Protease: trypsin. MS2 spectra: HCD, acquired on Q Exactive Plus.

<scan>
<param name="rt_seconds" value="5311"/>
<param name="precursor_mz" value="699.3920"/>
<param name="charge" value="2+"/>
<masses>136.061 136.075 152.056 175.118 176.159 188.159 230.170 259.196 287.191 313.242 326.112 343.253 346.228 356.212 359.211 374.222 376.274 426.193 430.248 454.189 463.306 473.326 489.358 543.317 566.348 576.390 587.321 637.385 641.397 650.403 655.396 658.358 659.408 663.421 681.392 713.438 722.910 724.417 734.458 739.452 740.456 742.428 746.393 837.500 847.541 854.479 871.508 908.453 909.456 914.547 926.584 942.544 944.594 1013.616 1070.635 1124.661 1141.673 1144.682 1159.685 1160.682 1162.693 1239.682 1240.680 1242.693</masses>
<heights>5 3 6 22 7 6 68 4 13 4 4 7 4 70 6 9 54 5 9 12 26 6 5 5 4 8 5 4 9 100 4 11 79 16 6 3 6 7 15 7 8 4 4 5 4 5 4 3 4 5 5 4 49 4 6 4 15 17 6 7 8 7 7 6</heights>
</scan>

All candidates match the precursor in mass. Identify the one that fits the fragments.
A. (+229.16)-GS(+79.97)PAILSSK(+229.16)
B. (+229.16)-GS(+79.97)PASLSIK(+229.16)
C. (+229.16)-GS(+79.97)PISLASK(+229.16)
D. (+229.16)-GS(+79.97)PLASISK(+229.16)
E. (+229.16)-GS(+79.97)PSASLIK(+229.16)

D, namely (+229.16)-GS(+79.97)PLASISK(+229.16). Matched b and y ions by option: 7 for A, 7 for B, 7 for C, 9 for D and 6 for E.

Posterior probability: 0.99
Marked peaks:
ion	m/z
y(1)	376.274
y(2)	463.306
y(3)	576.390
y(4)	663.421
y(5)	734.458
y(6)	847.541
y(7)	944.594
b(1)	287.191
b(2)	454.189
y(7)-H2O	926.584
y(8)-H3PO4	1013.616
b(2)-H3PO4	356.212
b(4)-H3PO4	566.348
b(5)-H3PO4	637.385
b(6)-H3PO4	724.417
b(7)-H3PO4	837.500
a(1)	259.196
a(2)	426.193
precursor-H3PO4++	650.403
whole tag	230.170